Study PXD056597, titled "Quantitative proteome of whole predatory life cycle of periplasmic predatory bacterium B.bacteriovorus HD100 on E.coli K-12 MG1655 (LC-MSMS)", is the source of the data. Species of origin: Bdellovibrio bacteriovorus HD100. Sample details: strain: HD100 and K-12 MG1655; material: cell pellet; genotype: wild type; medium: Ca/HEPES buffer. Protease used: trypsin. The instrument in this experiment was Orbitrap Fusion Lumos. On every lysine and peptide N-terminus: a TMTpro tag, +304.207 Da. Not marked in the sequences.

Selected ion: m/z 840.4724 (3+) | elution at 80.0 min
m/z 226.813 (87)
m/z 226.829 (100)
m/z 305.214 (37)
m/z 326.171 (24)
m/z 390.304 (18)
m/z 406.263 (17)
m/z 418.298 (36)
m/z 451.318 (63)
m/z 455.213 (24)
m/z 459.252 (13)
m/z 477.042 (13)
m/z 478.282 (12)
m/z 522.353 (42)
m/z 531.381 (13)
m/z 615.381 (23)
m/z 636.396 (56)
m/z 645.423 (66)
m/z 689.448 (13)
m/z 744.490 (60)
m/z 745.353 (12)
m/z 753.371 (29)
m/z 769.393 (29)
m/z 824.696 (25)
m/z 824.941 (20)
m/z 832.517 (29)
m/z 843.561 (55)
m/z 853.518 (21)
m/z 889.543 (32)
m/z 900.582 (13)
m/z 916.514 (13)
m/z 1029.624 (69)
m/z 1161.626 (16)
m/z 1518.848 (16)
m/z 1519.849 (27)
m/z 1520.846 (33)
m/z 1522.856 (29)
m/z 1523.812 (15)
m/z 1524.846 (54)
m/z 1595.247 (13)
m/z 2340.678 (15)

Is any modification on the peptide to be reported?
Yes. To be listed: oxidation on M12.

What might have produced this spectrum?
IINVVGEPIDEM[Oxidation]GPVNAK, probability 0.99

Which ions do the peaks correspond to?
ion	m/z
y1	451.318
y2	522.353
y3	636.396
y5	832.517
y6	889.543
b1	418.298
b2	531.381
b3	645.423
b4	744.490
b5	843.561
b6	900.582
b7	1029.624
a1	390.304
internal PID	326.171
internal EPID	455.213
whole tag	305.214

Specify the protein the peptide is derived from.
ATP synthase subunit beta (atpD, Q6MGM7), residues 93 to 110.